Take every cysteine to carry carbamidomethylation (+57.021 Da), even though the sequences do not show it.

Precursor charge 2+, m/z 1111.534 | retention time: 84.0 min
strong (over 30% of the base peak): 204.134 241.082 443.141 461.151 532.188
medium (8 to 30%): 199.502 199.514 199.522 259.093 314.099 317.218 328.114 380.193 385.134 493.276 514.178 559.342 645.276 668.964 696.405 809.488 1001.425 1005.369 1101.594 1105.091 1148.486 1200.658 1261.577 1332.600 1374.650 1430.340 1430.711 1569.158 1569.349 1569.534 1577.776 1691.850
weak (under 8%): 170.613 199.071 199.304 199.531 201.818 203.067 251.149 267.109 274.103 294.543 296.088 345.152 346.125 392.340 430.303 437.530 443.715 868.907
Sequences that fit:
* (+42.01)-SESDALFDDVYELHEIIGK [0.99]
Modified residues: acetylation on the N-terminus | Monoisotopic mass: 2221.0427 Da | Matched intensity: 65% | Cleavages seen: 14 of 18 | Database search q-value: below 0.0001 | From protein: MAGUK homolog (A0A3Q0KLW0) | Measured neutral mass: 2221.053 Da | Residues the ladder does not order: S1-E2, Y11-E12, G18-K19
Identified fragments: {"int SD": 203.067, "y2": 204.134, "b2-H2O": 241.082, "int LH": 251.149, "b2": 259.093, "int HE": 267.109, "int SDA": 274.103, "y3": 317.218, "b3-H2O": 328.114, "b3": 346.125, "int ELH": 380.193, "y4": 430.303, "b4-H2O": 443.141, "b4": 461.151, "int LHEI": 493.276, "b5-H2O": 514.178, "b5": 532.188, "y5": 559.342, "b6": 645.276, "y6": 696.405, "y7": 809.488, "y9": 1101.594, "y10": 1200.658, "y12": 1430.711, "y13": 1577.776}

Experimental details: Material from Schistosoma mansoni was analysed. Experimental condition: material: esophageal fragment; time: adult, 45 days after mouse infection. Protease used: trypsin.